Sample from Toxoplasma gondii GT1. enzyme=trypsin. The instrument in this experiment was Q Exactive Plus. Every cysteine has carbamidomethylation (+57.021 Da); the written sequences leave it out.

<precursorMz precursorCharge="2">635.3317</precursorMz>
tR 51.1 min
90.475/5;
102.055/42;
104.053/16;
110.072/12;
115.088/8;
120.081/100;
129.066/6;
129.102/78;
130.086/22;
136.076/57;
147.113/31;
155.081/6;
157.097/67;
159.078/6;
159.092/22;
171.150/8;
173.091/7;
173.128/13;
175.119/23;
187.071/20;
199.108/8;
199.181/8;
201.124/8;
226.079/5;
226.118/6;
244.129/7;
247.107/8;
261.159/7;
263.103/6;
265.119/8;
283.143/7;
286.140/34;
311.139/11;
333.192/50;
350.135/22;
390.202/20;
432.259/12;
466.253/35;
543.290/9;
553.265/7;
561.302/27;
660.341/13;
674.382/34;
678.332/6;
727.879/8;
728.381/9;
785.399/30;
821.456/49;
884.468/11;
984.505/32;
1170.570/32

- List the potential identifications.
  VGEYFIEVWK
Certainty: high

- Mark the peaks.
  * 120.081 = imm F
* 129.102 = a2
* 157.097 = b2
* 136.076 = imm Y
* 333.192 = y2
* 821.456 = y6
* 102.055 = imm E
* 286.140 = b3
* 674.382 = y5
* 1170.570 = y9
* 984.505 = y7
* 147.113 = y1
* 561.302 = y4
* 159.092 = imm W
* 130.086 = y1-NH3
* 350.135 = GEY internal
* 390.202 = FIE internal
* 187.071 = GE internal
* 432.259 = y3
* 311.139 = YF internal
* 543.290 = y4-H2O
* 283.143 = YF-CO internal
* 553.265 = EYFI internal
* 261.159 = FI internal
* 159.078 = GE-CO internal

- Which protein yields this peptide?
  tyrosine--tRNA ligase (TGGT1_251880, S7V0F3), residues 283 to 292.